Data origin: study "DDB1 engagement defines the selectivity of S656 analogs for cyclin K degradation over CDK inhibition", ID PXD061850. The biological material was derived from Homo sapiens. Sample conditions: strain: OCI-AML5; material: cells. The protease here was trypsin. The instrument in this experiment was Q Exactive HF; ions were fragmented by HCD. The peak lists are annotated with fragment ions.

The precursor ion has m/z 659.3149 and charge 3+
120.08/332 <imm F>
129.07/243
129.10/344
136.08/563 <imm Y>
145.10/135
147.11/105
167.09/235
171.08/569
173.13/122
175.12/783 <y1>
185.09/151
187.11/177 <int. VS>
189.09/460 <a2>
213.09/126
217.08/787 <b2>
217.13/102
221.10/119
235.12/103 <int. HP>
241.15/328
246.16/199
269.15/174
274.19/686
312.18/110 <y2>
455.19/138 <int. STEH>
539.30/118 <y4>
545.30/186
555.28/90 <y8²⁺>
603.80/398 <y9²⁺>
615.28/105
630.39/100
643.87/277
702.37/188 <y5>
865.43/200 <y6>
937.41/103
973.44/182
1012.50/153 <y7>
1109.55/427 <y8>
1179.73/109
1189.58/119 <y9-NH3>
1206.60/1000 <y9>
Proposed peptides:
1. TDVSTEHPPFYYNIHR - 99%
Mods: none; Monoisotopic mass: 1974.9224 Da; Precursor error: +0.2 ppm; Intensity explained: 57%; Cleavages seen: 9 of 15; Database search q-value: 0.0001; From protein: tRNA (guanine(27)-N(2))-dimethyltransferase (TRMT1L, Q7Z2T5); Residues: 625-640; Organism: Homo sapiens